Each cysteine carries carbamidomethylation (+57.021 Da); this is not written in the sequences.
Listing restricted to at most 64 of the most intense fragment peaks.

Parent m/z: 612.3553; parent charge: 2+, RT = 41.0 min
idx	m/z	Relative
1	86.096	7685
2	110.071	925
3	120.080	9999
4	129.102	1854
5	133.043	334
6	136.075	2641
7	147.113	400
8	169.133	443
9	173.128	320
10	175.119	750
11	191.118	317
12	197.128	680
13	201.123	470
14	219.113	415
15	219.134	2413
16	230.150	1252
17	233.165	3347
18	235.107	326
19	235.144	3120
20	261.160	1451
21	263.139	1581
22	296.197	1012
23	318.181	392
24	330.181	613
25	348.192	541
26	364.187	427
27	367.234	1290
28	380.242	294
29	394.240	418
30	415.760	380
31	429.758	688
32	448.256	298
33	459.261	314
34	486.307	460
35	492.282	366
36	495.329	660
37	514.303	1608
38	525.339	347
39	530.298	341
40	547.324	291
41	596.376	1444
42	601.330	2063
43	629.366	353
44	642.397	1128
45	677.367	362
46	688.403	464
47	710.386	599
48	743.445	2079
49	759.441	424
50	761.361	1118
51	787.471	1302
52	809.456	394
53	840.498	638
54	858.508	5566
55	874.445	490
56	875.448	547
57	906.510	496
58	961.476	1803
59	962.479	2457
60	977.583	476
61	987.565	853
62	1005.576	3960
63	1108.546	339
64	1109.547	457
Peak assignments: 86.096: Imm-L/I, 120.080: Imm-F, 136.075: Imm-Y, 169.133: internal PV-28, 191.118: internal AF-28, 197.128: internal PV, 201.123: y2-18, 219.113: internal AF, 219.134: y2, 230.150: internal TK, 233.165: internal FI-28, 235.144: a2, 261.160: internal FI, 263.139: b2, 296.197: internal PVV, 318.181: internal VAF, 348.192: y3-18, 364.187: b3, 367.234: internal PVVA, 394.240: b7^2+, 429.758: b8^2+, 492.282: b4, 514.303: internal PVVAF, 688.403: b6, 787.471: b7, 840.498: b8-18, 858.508: b8, 977.583: a9, 987.565: b9-18, 1005.576: b9
Proposed sequence: YVTKPVVAFIS, firm, 99%
Modified residues: none | Formula: C60H94N12O15 | Calculated mass: 1222.6962 Da | Mass error: -0.1 ppm | Explained intensity: 69% | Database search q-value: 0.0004 | Protein match: Succinate--CoA ligase [ADP-forming] subunit alpha (sucD, A0A0H5B3L8) | Protein's organism: Prevotella intermedia | Precursor neutral mass: 1222.696 Da

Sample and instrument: Biological source: Prevotella intermedia ATCC 25611 = DSM 20706. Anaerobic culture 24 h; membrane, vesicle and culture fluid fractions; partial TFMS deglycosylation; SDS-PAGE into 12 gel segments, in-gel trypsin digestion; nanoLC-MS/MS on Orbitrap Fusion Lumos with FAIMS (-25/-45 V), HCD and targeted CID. Conditions of this sample: strain: ATCC 25611; medium: brain-heart infusion and tryptic soy broth with hemin, vitamin K and cysteine; time: 24 h growth. Digestion enzyme: trypsin. Mass spectrometer used: Orbitrap Fusion Lumos.